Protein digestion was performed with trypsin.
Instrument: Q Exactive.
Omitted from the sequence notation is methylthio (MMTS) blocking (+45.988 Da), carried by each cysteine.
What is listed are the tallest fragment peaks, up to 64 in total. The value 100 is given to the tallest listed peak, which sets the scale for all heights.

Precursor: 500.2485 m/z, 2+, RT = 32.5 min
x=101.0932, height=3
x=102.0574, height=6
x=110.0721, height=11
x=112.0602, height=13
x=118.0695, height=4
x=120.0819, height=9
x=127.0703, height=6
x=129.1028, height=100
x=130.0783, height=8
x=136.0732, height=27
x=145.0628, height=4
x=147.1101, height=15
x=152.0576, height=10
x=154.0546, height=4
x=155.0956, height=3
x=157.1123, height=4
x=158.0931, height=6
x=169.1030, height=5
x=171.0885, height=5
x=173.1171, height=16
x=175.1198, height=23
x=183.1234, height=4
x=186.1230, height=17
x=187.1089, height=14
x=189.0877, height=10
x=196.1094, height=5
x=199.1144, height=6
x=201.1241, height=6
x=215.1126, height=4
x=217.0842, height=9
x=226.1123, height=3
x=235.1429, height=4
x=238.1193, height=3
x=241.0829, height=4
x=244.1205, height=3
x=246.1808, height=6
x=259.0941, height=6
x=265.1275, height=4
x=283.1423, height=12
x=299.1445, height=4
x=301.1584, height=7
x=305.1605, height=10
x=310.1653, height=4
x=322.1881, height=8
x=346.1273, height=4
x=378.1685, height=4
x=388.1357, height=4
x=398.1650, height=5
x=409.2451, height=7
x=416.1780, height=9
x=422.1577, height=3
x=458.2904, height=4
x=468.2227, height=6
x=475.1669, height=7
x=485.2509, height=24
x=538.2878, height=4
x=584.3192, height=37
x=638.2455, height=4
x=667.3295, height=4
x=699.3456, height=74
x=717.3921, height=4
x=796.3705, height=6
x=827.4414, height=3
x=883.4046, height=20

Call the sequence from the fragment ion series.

The 2+ precursor at m/z 500.2485 corresponds to a neutral mass of 998.482 Da.

Here is the y series, read from the C-terminus and starting from water plus a proton (19.018):
y1 175.1198: +156.1020 = R
y2 322.1881: +147.0683 = F
y3 485.2509: +163.0628 = Y
y4 584.3192: +99.0683 = V
y5 699.3456: +115.0264 = D
y6 827.4414: +128.0958 = K
MH+ exceeds the last y ion by 172.05, corresponding to possibly D + G (order not shown)

Result: [172.05 Da]KDVYFR, incomplete where a mass is shown.

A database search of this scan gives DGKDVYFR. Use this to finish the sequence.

172.05: DG, 172.048 by calculation
Calculated mass 998.482 Da; observed 998.482 Da.

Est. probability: 0.99
What each peak is:
- 120.08: imm. F
- 136.07: imm. Y
- 145.06: a2
- 158.09: y1-NH3
- 175.12: y1
- 283.14: b3-H2O
- 305.16: y2-NH3
- 322.19: y2
- 378.17: int DVY
- 398.17: b4-H2O
- 416.18: b4
- 468.22: y3-NH3
- 485.25: y3
- 584.32: y4
- 699.35: y5
- 827.44: y6
Likely also present: ISEEEYVK/2 at m/z 498.75, with b2 201.12, y2 246.18, y3 409.25, y4 538.29, y5 667.33, y6 796.37, y7 883.40